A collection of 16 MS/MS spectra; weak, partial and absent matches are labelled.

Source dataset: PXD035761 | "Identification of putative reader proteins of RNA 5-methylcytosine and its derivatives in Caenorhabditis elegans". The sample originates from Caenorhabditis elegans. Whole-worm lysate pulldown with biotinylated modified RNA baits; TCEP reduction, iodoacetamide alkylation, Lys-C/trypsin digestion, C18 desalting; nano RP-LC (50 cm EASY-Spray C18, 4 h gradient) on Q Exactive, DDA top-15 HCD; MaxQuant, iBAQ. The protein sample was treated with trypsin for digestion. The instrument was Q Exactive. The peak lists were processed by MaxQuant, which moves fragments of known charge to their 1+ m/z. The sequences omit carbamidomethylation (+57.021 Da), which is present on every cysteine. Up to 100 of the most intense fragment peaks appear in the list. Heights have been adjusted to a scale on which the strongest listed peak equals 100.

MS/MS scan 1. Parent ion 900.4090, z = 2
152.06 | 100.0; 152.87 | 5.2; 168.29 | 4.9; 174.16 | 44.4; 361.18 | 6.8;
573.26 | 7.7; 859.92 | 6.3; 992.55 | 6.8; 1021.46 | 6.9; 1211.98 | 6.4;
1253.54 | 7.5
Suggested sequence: LSASTSTMETFAPN[Deamidated]GER
Match confidence: 0.90
Error: -0.5 ppm | Explained intensity: 14% | Bonds covered: 4 of 16 | Protein: Germline survival defective-1 (gls-1, Q8I4M5) | Species: Caenorhabditis elegans | Precursor neutral mass: 1798.803 Da | Residues the ladder does not order: L1-S6, T7-M8, E9-A12, P13-N14, G15-R17
Peaks accounted for: 361.18 [y3], 573.26 [y5], 1021.46 [y9], 1253.54 [y11]

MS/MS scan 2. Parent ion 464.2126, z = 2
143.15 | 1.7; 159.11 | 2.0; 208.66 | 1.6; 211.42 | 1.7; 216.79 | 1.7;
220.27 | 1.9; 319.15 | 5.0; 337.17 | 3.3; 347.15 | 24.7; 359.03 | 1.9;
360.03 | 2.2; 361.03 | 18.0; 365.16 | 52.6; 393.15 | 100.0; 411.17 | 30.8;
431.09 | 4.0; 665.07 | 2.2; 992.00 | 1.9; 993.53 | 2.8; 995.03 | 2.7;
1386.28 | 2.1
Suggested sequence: none found
Precursor neutral mass: 926.411 Da

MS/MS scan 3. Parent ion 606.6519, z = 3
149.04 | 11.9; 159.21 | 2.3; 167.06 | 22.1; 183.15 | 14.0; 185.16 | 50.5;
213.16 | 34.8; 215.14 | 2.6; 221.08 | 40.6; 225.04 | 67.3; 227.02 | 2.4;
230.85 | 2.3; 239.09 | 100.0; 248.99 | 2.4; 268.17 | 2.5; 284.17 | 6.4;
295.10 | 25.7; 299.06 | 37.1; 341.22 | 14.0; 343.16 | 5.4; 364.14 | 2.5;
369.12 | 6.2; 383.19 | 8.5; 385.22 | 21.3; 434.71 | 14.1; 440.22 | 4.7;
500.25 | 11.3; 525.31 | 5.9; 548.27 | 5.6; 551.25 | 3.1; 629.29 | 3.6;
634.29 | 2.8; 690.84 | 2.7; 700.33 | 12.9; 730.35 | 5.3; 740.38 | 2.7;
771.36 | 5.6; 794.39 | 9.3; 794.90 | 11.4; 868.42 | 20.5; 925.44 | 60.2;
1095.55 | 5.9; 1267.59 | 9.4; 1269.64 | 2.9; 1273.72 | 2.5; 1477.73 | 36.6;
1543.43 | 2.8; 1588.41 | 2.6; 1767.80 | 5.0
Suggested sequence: VIQPLGDGLGPAAEN[Deamidated]THK
Match confidence: 0.99
Error: +1.1 ppm | Explained intensity: 48% | Bonds covered: 13 of 17 | Protein: Trifunctional enzyme subunit alpha, mitochondrial (ech-1.2, Q9GYT0) | Species: Caenorhabditis elegans | Precursor neutral mass: 1816.934 Da | Residues the ladder does not order: V1-I2, G6-D7, G8-L9, H17-K18
Peaks accounted for: 284.17 [y2], 385.22 [y3], 500.25 [y4], 629.29 [y5], 700.33 [y6], 771.36 [y7], 868.42 [y8], 434.71 [y8²⁺], 925.44 [y9], 1095.55 [y11], 548.27 [y11²⁺], 1267.59 [y13], 634.29 [y13²⁺], 690.84 [y14²⁺], 1477.73 [y15], 213.16 [b2], 341.22 [b3], 794.39 [y16-H2O²⁺], 185.16 [a2], 268.17 [internal-PLG], 343.16 [internal-LGDG], 383.19 [internal-PLGD], 440.22 [internal-PLGDG]

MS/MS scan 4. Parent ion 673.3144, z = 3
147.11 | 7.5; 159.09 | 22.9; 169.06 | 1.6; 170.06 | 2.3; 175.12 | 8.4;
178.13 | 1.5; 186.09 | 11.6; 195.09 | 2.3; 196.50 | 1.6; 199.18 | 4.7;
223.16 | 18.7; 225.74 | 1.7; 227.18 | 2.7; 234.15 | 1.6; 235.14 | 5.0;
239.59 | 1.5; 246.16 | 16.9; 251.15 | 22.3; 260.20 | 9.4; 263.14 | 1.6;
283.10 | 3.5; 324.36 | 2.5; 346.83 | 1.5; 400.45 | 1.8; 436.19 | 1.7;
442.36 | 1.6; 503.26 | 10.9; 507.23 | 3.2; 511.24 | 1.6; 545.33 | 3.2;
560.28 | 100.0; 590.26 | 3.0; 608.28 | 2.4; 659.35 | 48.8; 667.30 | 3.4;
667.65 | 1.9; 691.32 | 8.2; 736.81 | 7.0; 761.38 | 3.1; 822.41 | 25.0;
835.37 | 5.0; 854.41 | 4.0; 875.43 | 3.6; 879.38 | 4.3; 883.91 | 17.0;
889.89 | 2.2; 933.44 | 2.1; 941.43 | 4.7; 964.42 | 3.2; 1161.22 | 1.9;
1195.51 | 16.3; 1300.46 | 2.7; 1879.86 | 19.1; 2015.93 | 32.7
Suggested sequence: HLVECARDDNFDVGELK via the M+1 peak
Match confidence: 0.50
Precursor neutral mass: 2016.921 Da (M+1 peak)
Peaks accounted for: 147.11 [y1], 260.20 [y2], 545.33 [y5], 883.91 [y15²⁺], 1879.86 [y16], 251.15 [b2], 736.81 [b12²⁺], 879.38 [b15²⁺], 964.42 [b8-NH3], 223.16 [a2], 667.30 [prec-NH3³⁺]

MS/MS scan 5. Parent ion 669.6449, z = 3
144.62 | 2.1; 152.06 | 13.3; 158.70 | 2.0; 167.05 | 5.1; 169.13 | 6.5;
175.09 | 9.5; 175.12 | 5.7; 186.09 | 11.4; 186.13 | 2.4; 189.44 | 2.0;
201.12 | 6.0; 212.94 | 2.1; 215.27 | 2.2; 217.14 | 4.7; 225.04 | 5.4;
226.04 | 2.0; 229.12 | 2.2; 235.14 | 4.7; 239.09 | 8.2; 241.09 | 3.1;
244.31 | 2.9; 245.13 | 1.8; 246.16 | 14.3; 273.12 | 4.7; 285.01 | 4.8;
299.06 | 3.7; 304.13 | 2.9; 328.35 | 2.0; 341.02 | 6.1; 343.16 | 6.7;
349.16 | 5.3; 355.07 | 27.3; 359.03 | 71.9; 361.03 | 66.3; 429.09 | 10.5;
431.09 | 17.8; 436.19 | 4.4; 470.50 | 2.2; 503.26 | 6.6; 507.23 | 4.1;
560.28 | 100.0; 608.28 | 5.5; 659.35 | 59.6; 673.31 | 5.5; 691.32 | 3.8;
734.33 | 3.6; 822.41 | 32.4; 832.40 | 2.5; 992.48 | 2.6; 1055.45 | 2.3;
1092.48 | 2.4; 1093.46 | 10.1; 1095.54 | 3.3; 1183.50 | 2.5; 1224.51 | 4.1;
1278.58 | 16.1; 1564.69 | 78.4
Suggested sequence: DINVPACSSEEDRVSTAR via the M+1 peak
Match confidence: 0.55
Precursor neutral mass: 2005.913 Da (M+1 peak)
Peaks accounted for: 175.12 [y1], 246.16 [y2], 734.33 [y13²⁺], 1564.69 [y14], 832.40 [y15²⁺], 229.12 [b2], 343.16 [b3], 1055.45 [b10-H2O], 201.12 [a2]

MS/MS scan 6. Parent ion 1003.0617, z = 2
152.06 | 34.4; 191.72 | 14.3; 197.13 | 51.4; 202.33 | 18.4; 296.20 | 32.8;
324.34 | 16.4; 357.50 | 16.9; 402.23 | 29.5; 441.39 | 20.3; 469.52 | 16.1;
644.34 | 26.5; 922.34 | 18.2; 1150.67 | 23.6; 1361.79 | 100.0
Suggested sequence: [Delta:H(2)C(2)]-LGVFNSPNPLTNPLLSAPK
Match confidence: 0.40
Precursor neutral mass: 2004.109 Da
Peaks accounted for: 402.23 [y4], 1150.67 [y11], 1361.79 [y13], 197.13 [b2], 296.20 [b3], 644.34 [b6]

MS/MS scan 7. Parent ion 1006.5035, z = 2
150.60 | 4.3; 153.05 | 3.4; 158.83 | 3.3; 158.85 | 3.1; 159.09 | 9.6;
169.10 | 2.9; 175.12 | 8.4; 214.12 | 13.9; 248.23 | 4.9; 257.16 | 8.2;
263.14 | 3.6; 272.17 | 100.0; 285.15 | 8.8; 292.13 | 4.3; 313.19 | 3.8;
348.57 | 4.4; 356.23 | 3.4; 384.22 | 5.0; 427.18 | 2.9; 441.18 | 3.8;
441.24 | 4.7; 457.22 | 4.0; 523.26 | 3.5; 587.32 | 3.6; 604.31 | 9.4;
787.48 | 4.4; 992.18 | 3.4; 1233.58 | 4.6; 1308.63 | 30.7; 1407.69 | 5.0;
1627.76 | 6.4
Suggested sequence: AAAAVGYVGAGTVEFIM[Oxidation]DPR via the M+1 peak
Match confidence: 0.90
Explained intensity: 77% | Bonds covered: 8 of 19 | Protein: Methylcrotonoyl-CoA carboxylase subunit alpha, mitochondrial (mccc-1, O45430) | Species: Caenorhabditis elegans | Precursor neutral mass: 2010.992 Da (M+1 peak) | Residues the ladder does not order: G9-D18
Peaks accounted for: 175.12 [y1], 272.17 [y2], 1308.63 [y12], 1407.69 [y13], 1627.76 [y15], 214.12 [b3], 285.15 [b4], 384.22 [b5], 441.24 [b6], 604.31 [b7], 1233.58 [y11-H2O], 257.16 [a4], 356.23 [a5], 263.14 [internal-YV], 313.19 [internal-AAAV]

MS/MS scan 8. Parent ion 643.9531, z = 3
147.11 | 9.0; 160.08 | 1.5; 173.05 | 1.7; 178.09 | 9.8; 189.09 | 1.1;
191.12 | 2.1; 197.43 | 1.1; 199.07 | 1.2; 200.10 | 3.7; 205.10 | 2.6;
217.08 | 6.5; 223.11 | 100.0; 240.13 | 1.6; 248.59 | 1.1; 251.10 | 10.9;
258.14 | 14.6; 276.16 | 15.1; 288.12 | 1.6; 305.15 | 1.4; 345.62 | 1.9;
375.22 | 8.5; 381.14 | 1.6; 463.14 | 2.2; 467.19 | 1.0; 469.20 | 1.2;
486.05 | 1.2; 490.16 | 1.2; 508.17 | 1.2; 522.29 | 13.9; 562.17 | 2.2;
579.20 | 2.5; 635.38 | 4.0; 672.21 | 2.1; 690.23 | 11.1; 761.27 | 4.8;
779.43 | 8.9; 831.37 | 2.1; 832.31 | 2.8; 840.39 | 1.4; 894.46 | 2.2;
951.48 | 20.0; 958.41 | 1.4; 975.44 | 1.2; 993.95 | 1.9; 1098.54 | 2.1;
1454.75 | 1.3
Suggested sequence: SYSEAQAAFGDGSLFVEK, carrying an aluminium ion in place of three protons (+23.958 Da) at an undetermined site
Match confidence: 0.90
Protein: Pyruvate carboxylase 1 (pyc-1, O17732) | Species: Caenorhabditis elegans | Precursor neutral mass: 1928.837 Da
Peaks accounted for: 147.11 [y1], 276.16 [y2], 375.22 [y3], 522.29 [y4], 635.38 [y5], 779.43 [y7], 894.46 [y8], 951.48 [y9], 1098.54 [y10], 840.39 [y16²⁺], 251.10 [b2], 562.17 [b5], 690.23 [b6], 761.27 [b7], 832.31 [b8], 258.14 [y2-H2O], 831.37 [y16-H2O²⁺], 672.21 [b6-H2O], 223.11 [a2], 173.05 [internal-GD], 200.10 [internal-AQ], 205.10 [internal-FG]

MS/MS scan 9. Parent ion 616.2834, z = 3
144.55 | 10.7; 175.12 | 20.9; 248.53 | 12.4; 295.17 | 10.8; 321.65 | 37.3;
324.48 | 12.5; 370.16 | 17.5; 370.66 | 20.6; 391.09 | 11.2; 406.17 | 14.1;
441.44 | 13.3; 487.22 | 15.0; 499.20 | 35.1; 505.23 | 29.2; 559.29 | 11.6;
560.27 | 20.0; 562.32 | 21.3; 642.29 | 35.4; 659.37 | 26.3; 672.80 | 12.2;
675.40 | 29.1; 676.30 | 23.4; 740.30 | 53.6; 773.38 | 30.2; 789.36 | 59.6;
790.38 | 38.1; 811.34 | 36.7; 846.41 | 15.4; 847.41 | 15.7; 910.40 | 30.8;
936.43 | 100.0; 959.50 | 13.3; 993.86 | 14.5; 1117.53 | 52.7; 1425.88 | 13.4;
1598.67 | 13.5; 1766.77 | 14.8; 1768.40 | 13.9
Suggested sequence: HDCDVIAVFFHSNER via the M+1 peak
Match confidence: 0.99
Explained intensity: 47% | Bonds covered: 7 of 14 | Protein: WD_REPEATS_REGION domain-containing protein (CELE_F49D11.10, A7DT40) | Species: Caenorhabditis elegans | Precursor neutral mass: 1845.828 Da (M+1 peak) | Residues the ladder does not order: H1-I6, S12-E14
Peaks accounted for: 175.12 [y1], 505.23 [y4], 642.29 [y5], 321.65 [y5²⁺], 789.36 [y6], 936.43 [y7], 740.30 [b6], 370.66 [b6²⁺], 811.34 [b7], 406.17 [b7²⁺], 910.40 [b8], 487.22 [y4-H2O]

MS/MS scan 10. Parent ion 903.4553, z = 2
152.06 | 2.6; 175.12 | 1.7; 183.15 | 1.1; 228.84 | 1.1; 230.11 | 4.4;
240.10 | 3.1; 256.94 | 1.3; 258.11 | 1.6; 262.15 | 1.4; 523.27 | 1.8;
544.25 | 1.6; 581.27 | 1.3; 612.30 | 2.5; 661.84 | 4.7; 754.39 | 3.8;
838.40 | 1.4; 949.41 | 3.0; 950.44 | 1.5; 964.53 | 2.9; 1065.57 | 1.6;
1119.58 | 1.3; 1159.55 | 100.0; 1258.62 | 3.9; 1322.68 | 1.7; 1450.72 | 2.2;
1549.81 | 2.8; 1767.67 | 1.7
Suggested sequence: GPAGPTGSIGQAGRPGPDGR via the M+1 peak
Match confidence: 0.30
Precursor neutral mass: 1804.896 Da (M+1 peak)
Peaks accounted for: 175.12 [y1], 754.39 [y7], 581.27 [y6-NH3]

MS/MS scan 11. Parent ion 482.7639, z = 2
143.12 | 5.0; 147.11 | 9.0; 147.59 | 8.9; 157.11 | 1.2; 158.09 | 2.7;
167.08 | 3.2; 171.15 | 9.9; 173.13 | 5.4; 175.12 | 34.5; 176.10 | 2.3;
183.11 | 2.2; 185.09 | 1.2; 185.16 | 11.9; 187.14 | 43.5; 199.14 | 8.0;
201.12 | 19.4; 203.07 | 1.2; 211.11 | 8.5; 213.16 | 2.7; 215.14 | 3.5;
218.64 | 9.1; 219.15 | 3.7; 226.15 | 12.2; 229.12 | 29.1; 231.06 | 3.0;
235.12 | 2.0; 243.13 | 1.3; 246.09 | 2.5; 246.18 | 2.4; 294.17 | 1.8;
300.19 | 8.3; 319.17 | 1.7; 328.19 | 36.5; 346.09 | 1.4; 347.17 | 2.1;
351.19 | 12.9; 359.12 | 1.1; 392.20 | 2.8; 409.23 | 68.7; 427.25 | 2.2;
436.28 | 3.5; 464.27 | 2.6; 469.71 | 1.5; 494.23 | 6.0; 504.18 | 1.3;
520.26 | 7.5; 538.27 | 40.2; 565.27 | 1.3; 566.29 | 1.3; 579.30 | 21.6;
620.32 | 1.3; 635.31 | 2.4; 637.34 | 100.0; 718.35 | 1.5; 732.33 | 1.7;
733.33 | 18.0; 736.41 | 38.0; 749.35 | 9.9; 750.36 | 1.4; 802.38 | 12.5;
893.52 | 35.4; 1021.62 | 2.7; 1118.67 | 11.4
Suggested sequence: [Formyl]-TVVVEPHR
Match confidence: 0.80
Competing matches: T[Formyl]VVVEPHR, 0.10
Protein: rRNA 2'-O-methyltransferase fibrillarin (fib-1, Q22053) | Species: Caenorhabditis elegans | Precursor neutral mass: 963.513 Da
Peaks accounted for (top candidate): 175.12 [y1], 409.23 [y3], 538.27 [y4], 637.34 [y5], 319.17 [y5²⁺], 736.41 [y6], 229.12 [b2], 328.19 [b3], 427.25 [b4], 157.11 [y1-H2O], 158.09 [y1-NH3], 294.17 [y2-H2O], 392.20 [y3-NH3], 520.26 [y4-H2O], 620.32 [y5-NH3], 211.11 [b2-H2O], 201.12 [a2], 300.19 [a3], 171.15 [internal-VV-CO], 199.14 [internal-VV], 235.12 [internal-PH]

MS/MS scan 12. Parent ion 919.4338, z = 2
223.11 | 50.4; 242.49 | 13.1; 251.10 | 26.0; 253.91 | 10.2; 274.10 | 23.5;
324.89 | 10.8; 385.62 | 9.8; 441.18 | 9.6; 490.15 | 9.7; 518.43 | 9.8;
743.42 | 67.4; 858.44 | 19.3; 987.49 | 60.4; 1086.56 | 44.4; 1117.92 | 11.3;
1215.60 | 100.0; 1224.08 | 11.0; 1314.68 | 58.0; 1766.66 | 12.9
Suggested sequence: SYSGEVEVEDYPRPT[Dehydrated]K
Match confidence: 0.35
Precursor neutral mass: 1836.853 Da
Peaks accounted for: 743.42 [y6], 858.44 [y7], 987.49 [y8], 1086.56 [y9], 1215.60 [y10], 1314.68 [y11], 251.10 [b2], 223.11 [a2], 274.10 [internal-SGE]

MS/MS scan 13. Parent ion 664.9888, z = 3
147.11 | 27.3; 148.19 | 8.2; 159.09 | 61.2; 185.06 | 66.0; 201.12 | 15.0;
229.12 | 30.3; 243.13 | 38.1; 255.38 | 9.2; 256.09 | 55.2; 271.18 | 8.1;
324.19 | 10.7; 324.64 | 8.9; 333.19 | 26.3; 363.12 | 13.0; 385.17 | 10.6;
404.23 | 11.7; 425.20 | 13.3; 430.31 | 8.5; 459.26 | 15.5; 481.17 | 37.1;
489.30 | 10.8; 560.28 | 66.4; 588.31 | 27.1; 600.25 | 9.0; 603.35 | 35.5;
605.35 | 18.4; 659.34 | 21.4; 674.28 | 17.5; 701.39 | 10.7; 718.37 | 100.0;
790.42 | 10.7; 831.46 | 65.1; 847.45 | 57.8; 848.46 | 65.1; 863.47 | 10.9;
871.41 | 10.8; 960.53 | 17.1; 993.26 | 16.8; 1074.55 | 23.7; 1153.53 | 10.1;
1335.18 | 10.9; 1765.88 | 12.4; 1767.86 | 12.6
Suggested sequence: EALECAMLDQLDNTQLK via the M+1 peak
Match confidence: 0.90
Explained intensity: 27% | Bonds covered: 7 of 16 | Protein: RNA polymerase-associated protein CTR9 (ctr-9, Q03560) | Species: Caenorhabditis elegans | Precursor neutral mass: 1991.945 Da (M+1 peak) | Residues the ladder does not order: E1-A6, M7-L8, D9-Q10, T14-L16
Peaks accounted for: 147.11 [y1], 489.30 [y4], 603.35 [y5], 718.37 [y6], 831.46 [y7], 1074.55 [y9], 674.28 [b6], 425.20 [b4-H2O], 363.12 [internal-CAM]

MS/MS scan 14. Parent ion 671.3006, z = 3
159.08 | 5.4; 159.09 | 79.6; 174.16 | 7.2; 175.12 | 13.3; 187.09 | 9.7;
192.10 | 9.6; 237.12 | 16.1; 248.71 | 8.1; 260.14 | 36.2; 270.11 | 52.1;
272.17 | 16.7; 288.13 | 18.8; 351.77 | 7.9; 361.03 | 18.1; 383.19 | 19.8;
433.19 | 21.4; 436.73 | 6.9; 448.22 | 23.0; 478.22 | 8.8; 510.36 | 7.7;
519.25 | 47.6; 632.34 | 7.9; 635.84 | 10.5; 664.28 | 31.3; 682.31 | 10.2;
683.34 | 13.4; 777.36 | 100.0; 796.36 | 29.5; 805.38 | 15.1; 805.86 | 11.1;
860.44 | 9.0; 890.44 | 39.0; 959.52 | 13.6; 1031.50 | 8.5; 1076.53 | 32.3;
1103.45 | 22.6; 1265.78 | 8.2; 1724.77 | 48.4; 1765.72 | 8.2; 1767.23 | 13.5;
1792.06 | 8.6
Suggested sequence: TWDWRDAN[Deamidated]GINYASADR
Match confidence: 0.95
Error: -1.0 ppm | Explained intensity: 39% | Bonds covered: 8 of 16 | Protein: Cathepsin Z-1 (cpz-1, G5EGP8) | Species: Caenorhabditis elegans | Precursor neutral mass: 2010.880 Da | Residues the ladder does not order: T1-W2, W4-G9, S14-D16
Peaks accounted for: 175.12 [y1], 448.22 [y4], 519.25 [y5], 682.31 [y6], 796.36 [y7], 805.38 [y14²⁺], 1724.77 [y15], 288.13 [b2], 1103.45 [b9], 260.14 [a2], 159.09 [imm(W)]

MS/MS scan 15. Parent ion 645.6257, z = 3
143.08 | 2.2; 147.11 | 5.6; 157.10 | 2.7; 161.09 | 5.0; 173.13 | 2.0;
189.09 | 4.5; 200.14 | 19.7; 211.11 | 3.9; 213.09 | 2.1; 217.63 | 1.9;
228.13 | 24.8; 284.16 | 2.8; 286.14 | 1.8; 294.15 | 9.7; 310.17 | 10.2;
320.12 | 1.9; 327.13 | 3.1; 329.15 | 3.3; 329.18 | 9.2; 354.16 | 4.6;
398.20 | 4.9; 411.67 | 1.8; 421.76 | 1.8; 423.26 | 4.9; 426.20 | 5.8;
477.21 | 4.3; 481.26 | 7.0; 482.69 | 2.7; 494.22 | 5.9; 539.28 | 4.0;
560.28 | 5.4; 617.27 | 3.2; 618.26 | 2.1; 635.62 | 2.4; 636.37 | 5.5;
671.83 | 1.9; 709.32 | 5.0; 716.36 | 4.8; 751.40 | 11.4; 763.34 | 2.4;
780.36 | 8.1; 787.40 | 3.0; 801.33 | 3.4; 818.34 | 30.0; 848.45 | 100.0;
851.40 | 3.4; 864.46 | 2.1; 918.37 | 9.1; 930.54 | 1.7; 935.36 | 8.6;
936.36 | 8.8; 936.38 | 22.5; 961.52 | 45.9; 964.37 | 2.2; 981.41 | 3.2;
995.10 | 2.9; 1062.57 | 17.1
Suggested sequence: no confident match
Precursor neutral mass: 1933.855 Da

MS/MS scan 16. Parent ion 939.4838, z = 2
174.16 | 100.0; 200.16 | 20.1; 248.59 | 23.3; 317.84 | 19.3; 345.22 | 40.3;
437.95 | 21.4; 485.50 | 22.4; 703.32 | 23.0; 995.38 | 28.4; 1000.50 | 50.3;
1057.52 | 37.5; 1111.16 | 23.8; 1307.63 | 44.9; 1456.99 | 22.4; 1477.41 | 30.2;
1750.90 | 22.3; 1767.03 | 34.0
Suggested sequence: ATLSVVSYGPQEVSN[Deamidated]GLR
Match confidence: 0.60
Precursor neutral mass: 1876.953 Da
Peaks accounted for: 345.22 [y3], 1000.50 [y9], 1057.52 [y10], 1307.63 [y12]